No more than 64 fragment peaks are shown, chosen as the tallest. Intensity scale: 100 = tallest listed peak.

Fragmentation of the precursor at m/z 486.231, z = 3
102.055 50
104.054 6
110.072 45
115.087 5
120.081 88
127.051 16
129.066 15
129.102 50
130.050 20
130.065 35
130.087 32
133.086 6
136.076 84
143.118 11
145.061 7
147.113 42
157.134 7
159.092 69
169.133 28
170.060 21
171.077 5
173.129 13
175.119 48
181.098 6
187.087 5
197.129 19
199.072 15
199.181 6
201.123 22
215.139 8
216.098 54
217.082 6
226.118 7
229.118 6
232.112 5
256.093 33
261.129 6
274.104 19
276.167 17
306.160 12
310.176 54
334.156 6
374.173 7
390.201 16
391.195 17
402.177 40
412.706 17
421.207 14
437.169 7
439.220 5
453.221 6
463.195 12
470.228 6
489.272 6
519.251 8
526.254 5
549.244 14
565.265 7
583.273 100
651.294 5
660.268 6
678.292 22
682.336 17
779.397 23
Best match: TNWFEPVGSEYK
Estimated probability: 99%
PTMs: none
Explained intensity: 72%
Bonds covered: 10 of 11
Protein's organism: Homo sapiens
Peak assignments:
* 102.055 = immonium E
* 120.081 = immonium F
* 127.051 = internal GS-H2O
* 129.102 = y1-H2O+
* 130.087 = y1-NH3+
* 136.076 = immonium Y
* 145.061 = internal GS
* 147.113 = y1+
* 159.092 = immonium W
* 169.133 = internal PV-CO
* 197.129 = internal PV
* 199.072 = b2-NH3+
* 216.098 = b2+
* 217.082 = internal SE
* 256.093 = internal GSE-H2O
* 274.104 = internal GSE
* 306.160 = internal WF-CO
* 310.176 = y2+
* 334.156 = internal WF
* 374.173 = internal FEP
* 390.201 = y7++
* 402.177 = b3+
* 421.207 = y3-H2O+
* 437.169 = internal GSEY
* 439.220 = y3+
* 463.195 = internal WFE
* 470.228 = internal PVGSE
* 519.251 = y9-H2O++
* 526.254 = y4+
* 549.244 = b4+
* 565.265 = y5-H2O+
* 583.273 = y5+
* 678.292 = b5+
* 682.336 = y6+
* 779.397 = y7+

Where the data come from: The sample derives from Homo sapiens. Sample details: method: Q Exactive, LC-MS/MS. Enzyme used for proteolysis: trypsin. The fragmentation method was HCD.